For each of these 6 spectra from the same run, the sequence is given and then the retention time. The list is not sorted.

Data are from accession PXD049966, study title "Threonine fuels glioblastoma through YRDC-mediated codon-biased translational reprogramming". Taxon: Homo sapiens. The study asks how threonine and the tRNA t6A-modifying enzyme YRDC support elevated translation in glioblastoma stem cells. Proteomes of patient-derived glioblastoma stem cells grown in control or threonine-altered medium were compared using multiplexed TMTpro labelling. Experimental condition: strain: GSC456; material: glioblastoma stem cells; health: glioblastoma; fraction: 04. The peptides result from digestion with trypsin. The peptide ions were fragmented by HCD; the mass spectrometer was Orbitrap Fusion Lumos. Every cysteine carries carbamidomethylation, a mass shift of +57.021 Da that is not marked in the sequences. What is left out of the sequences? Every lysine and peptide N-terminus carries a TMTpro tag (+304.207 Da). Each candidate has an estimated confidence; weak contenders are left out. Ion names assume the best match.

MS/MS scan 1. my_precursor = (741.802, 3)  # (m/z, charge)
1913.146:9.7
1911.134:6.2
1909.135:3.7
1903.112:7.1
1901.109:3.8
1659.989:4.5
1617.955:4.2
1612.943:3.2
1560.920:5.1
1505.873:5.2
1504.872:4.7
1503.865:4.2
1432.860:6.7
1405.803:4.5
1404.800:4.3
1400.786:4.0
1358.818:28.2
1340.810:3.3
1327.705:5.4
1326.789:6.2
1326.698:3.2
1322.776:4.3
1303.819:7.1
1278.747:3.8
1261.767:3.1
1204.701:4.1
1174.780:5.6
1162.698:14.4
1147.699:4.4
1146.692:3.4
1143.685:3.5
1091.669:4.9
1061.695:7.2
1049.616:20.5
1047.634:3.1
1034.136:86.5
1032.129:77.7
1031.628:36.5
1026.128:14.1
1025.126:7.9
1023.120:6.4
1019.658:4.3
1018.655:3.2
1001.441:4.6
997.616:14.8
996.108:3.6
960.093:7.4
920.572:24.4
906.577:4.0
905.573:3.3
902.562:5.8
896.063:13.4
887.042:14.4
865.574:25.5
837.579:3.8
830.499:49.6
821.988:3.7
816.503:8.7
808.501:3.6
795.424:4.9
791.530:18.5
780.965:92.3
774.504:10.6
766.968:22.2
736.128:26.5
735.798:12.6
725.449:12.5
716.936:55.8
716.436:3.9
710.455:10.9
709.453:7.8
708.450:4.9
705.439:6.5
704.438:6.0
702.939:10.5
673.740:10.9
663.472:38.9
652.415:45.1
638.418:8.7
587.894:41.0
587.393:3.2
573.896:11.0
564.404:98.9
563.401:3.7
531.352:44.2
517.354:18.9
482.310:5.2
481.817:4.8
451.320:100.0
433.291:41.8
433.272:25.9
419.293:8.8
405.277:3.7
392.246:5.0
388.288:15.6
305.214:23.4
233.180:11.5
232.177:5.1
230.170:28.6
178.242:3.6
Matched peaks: 451.320 y(1)+; 564.404 y(2)+; 663.472 y(3)+; 791.530 y(4)+; 920.572 y(5)+; 1049.616 y(6)+; 1162.698 y(7)+; 1261.767 y(8)+; 1358.818 y(9)+; 896.063 y(10)++; 433.272 b(1)+; 865.574 b(2)+; 433.291 b(2)++; 481.817 b(3)++; 1061.695 b(4)+; 531.352 b(4)++; 1174.780 b(5)+; 587.894 b(5)++; 1303.819 b(6)+; 652.415 b(6)++; 1432.860 b(7)+; 716.936 b(7)++; 1560.920 b(8)+; 780.965 b(8)++; 1659.989 b(9)+; 830.499 b(9)++; 887.042 b(10)++; 774.504 y(4)-NH3+; 902.562 y(5)-H2O+; 1340.810 y(9)-H2O+; 821.988 b(9)-NH3++; 405.277 a(1)+; 837.579 a(2)+; 735.798 parent-H2O+++; 736.128 parent-NH3+++; 305.214 intact tag
Possible identities:
#1 QKPVLEEQVIK (0.99)
RT (min): 73.5

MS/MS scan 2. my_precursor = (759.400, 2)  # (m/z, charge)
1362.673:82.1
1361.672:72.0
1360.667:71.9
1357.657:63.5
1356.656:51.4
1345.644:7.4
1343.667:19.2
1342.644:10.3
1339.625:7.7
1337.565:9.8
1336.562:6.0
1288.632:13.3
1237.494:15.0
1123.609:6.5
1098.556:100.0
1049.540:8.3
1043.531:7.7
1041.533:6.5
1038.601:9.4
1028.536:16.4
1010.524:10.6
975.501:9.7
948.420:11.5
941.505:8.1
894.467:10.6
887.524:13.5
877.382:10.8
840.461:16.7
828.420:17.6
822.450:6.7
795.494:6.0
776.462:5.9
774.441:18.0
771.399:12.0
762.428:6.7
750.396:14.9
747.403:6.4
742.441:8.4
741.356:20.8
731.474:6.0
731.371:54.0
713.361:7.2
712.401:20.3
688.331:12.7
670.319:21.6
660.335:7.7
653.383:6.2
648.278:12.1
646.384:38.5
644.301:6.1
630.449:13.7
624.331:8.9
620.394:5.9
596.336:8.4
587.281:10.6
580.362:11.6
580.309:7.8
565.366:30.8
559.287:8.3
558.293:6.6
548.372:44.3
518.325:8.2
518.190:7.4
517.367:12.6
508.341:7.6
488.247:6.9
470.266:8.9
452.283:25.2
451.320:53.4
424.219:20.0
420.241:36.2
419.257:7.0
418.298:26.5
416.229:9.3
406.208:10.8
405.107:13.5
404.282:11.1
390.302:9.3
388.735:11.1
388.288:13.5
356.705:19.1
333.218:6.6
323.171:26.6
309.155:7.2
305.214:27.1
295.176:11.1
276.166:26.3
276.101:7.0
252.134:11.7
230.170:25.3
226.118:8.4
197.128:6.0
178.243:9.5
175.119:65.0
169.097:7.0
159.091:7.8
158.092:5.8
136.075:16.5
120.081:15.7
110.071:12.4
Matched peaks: 175.119 y(1)+; 747.403 y(7)+; 894.467 y(8)+; 1041.533 y(9)+; 1098.556 y(10)+; 420.241 b(1)+; 624.331 b(3)+; 771.399 b(4)+; 828.420 b(5)+; 941.505 b(6)+; 1028.536 b(7)+; 1343.667 b(10)+; 158.092 y(1)-NH3+; 559.287 y(5)-H2O+; 1010.524 b(7)-H2O+; 1123.609 b(8)-H2O+; 596.336 a(3)+; 750.396 parent-H2O++; 120.081 imm. F; 305.214 intact tag
Possible identities:
#1 DGFFGLSISDR (0.99)
RT (min): 105.2

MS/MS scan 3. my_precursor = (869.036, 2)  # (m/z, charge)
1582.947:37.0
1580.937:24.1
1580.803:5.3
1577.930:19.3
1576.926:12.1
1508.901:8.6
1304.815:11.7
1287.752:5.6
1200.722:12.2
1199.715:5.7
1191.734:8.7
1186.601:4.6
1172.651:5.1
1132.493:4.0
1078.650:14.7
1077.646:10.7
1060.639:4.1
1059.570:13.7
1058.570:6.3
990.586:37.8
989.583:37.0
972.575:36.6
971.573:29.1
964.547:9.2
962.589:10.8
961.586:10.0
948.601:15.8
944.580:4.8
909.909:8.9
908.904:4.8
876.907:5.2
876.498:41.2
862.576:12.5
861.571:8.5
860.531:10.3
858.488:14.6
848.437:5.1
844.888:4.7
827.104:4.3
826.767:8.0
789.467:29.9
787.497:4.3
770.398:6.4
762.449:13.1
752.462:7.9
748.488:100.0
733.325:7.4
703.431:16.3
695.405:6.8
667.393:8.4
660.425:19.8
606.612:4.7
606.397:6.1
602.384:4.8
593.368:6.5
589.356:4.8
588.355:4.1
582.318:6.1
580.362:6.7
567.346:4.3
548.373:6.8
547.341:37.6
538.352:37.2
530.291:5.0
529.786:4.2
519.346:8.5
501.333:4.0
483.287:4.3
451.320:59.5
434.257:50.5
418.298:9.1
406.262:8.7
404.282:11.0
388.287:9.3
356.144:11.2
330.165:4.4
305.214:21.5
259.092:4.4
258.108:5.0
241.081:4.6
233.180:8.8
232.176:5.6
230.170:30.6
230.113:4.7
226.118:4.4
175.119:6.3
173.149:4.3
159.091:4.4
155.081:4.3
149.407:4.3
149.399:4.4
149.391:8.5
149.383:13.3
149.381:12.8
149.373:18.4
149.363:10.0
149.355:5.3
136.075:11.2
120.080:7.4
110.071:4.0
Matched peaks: 451.320 y(1)+; 538.352 y(2)+; 748.488 y(4)+; 861.571 y(5)+; 948.601 y(6)+; 1077.646 y(7)+; 434.257 b(1)+; 547.341 b(2)+; 660.425 b(3)+; 789.467 b(4)+; 876.498 b(5)+; 989.583 b(6)+; 1199.715 b(8)+; 858.488 b(5)-H2O+; 971.573 b(6)-H2O+; 406.262 a(1)+; 519.346 a(2)+; 961.586 a(6)+; 330.165 int(LES); 305.214 intact tag; 962.589 a(6)+ 13C; 990.586 b(6)+ 13C
Possible identities:
#1 ELLESLPLSK (0.99)
RT (min): 108.9

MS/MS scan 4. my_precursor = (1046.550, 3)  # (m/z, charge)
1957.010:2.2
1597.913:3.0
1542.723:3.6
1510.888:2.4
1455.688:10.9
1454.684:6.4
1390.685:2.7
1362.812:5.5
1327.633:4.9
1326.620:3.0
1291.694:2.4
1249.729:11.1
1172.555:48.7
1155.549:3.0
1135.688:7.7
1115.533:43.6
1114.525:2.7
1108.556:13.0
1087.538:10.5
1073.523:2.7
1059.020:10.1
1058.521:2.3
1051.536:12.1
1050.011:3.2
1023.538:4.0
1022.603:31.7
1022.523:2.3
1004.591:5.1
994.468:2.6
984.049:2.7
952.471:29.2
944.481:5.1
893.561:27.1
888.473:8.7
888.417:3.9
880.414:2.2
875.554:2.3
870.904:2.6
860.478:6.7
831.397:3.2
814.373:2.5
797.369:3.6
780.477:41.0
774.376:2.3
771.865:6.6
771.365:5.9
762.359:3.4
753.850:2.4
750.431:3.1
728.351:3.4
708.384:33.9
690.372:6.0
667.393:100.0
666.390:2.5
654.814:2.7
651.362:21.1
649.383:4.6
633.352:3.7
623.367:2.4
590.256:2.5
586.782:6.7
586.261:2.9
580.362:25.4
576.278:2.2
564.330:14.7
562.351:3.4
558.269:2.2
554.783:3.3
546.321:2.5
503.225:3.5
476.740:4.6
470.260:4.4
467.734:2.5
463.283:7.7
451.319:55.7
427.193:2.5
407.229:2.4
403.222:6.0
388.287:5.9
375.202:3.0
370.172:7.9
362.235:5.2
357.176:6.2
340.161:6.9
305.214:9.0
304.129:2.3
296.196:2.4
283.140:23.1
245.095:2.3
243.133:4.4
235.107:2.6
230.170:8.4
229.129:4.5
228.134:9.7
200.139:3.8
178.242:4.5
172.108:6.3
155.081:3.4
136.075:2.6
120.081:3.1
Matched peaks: 451.319 y(1)+; 580.362 y(2)+; 667.393 y(3)+; 780.477 y(4)+; 893.561 y(5)+; 1022.603 y(6)+; 1135.688 y(7)+; 1249.729 y(8)+; 1362.812 y(9)+; 362.235 b(1)+; 463.283 b(2)+; 564.330 b(3)+; 651.362 b(4)+; 708.384 b(5)+; 952.471 b(7)+; 1115.533 b(8)+; 1172.555 b(9)+; 1326.620 b(11)+; 1454.684 b(12)+; 562.351 y(2)-H2O+; 649.383 y(3)-H2O+; 875.554 y(5)-H2O+; 1004.591 y(6)-H2O+; 546.321 b(3)-H2O+; 633.352 b(4)-H2O+; 690.372 b(5)-H2O+; 888.473 b(7)-CH4SO+; 1051.536 b(8)-CH4SO+; 1108.556 b(9)-CH4SO+; 1390.685 b(12)-CH4SO+; 623.367 a(4)+; 1087.538 a(8)+; 155.081 int(GP); 200.139 int(LN-CO); 228.134 int(LN); 235.107 int(SF); 243.133 int(IE); 245.095 int(PM[Oxidation]); 283.140 int(PGQ); 340.161 int(GPGQ); 357.176 int(NIE); 370.172 int(PGQS); 375.202 int(FLN); 470.260 int(LNIE); 120.081 imm. F; 136.075 imm. Y; 305.214 intact tag; 1455.688 b(12)+ 13C
Possible identities:
#1 GTTSGPM[Oxidation]YGPGQSSFLNIELISEK (0.99)
RT (min): 119.0

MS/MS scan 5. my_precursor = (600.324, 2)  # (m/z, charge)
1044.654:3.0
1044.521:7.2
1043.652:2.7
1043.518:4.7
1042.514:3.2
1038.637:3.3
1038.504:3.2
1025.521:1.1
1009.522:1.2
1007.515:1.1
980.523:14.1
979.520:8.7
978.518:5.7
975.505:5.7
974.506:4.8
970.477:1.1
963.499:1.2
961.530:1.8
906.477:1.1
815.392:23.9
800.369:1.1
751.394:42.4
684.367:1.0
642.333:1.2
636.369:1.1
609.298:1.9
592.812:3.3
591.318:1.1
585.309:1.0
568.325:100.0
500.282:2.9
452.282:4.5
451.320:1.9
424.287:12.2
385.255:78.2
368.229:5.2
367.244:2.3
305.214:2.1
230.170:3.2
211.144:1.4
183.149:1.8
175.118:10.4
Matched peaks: 175.118 y(1)+; 385.255 y(3)+; 500.282 y(4)+; 452.282 b(1)+; 815.392 b(4)+; 1025.521 b(6)+; 367.244 y(3)-H2O+; 368.229 y(3)-NH3+; 684.367 y(6)-CH4SO+; 636.369 b(3)-CH4SO+; 751.394 b(4)-CH4SO+; 961.530 b(6)-CH4SO+; 1007.515 b(6)-H2O+; 424.287 a(1)+; 568.325 parent-CH4SO++; 591.318 parent-H2O++; 305.214 intact tag
Possible identities:
#1 FM[Oxidation]TDPIR (0.95)
RT (min): 59.3

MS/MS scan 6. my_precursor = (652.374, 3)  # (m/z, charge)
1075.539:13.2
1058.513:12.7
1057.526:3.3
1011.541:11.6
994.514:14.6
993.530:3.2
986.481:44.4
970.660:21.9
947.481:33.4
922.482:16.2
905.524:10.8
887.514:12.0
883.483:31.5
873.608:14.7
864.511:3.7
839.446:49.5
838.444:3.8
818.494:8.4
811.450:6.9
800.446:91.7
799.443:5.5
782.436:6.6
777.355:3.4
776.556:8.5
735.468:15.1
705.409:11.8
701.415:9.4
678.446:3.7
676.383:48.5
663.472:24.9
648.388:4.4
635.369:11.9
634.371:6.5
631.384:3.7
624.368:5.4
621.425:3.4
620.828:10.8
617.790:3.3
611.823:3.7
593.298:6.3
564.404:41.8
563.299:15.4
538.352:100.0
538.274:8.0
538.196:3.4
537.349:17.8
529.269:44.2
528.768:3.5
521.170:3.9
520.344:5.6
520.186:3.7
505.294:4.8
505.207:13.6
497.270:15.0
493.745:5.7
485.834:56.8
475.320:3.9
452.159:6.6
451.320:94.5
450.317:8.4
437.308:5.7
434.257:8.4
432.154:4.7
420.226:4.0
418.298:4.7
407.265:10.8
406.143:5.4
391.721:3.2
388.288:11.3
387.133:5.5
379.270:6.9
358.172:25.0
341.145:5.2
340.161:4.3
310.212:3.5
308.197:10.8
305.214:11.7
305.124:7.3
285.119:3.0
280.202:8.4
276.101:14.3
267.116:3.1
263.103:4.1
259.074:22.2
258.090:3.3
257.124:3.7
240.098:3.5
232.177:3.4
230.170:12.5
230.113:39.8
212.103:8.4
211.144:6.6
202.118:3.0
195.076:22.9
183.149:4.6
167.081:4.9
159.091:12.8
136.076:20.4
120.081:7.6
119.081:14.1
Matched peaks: 451.320 y(1)+; 564.404 y(2)+; 621.425 y(3)+; 678.446 y(4)+; 735.468 y(5)+; 864.511 y(6)+; 434.257 b(1)+; 634.371 b(3)+; 705.409 b(4)+; 818.494 b(5)+; 905.524 b(6)+; 887.514 b(6)-H2O+; 159.091 imm. W; 305.214 intact tag
Possible identities:
#1 EISALSWEGGGLK (0.99)
Probable second peptide in the scan: EELYM[Oxidation]PPLVIK, charge 3, m/z 652.72; its peaks: 563.299 b(2)+; 663.472 y(3)+; 676.383 b(3)+; 776.556 y(4)+; 839.446 b(4)+; 873.608 y(5)+; 970.660 y(6)+; 986.481 b(5)+
RT (min): 102.5